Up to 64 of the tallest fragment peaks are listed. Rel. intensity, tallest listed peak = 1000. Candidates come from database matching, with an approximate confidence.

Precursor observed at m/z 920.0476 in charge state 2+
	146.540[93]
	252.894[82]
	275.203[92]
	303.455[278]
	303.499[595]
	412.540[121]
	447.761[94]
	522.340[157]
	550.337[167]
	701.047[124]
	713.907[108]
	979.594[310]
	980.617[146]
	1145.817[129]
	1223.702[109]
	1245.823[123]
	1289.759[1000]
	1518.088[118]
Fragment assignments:
  979.594 y9
  1289.759 y12 +PNV
  713.907 y13++ +H
  550.337 b5
  522.340 a5
Peptide call: VLISHPNVPAPALELLR
Conf.: weak, 60%
Next best: something unlisted [weak, 40%]
Measured neutral mass: 1838.081 Da

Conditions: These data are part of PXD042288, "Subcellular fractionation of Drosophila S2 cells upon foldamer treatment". Source species: Drosophila melanogaster. The study examines how synthetic foldamers that mimic double-stranded DNA affect the chromatin-bound proteome, with a focus on interference with the origin recognition complex. Drosophila cells were grown with 10 µM foldamer or without foldamer for 48 h, then separated into subcellular fractions for proteomic comparison. Enzyme: trypsin. Instrument used: Q Exactive HF. Fragmentation used: HCD.